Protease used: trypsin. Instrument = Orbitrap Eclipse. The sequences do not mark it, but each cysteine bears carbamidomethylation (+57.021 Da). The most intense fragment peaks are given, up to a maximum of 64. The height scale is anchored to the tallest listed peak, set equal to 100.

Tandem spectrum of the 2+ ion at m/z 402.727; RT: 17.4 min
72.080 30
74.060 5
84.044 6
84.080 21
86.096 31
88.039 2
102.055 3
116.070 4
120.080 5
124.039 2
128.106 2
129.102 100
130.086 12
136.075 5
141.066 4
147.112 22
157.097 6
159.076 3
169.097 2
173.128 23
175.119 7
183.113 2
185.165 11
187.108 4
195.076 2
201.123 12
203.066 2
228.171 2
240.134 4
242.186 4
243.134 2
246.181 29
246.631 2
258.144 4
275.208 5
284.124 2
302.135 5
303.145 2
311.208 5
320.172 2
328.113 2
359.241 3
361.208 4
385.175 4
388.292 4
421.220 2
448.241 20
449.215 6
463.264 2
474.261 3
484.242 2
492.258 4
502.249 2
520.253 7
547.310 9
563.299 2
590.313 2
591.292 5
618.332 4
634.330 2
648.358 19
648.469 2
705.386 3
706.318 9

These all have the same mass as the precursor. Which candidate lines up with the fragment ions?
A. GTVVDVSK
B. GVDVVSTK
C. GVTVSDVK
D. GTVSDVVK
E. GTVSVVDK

C. Totals of matched b and y ions: 5 for A, 3 for B, 8 for C, 5 for D and 5 for E.

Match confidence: very high
Fragment annotation: y1 (147.112); y2 (246.181); y3 (361.208); y4 (448.241); y5 (547.310); y6 (648.358); b2 (157.097); b3 (258.144); y1-17 (130.086); y2-18 (228.171); b3-18 (240.134); a2 (129.102); VS-18 internal (169.097); VT-28 internal (173.128); VT-18 internal (183.113); VS internal (187.108); VT internal (201.123); SD internal (203.066); VSD-18 internal (284.124); VSD internal (302.135); V immonium (72.080); T immonium (74.060); K-17 immonium (84.080); D immonium (88.039)
Another precursor seems to contribute: YREAADIIKK [z=3] - y2 (275.208); b2 (320.172); y3 (388.292); b3 (449.215); b4 (520.253); b5 (591.292); b6 (706.318)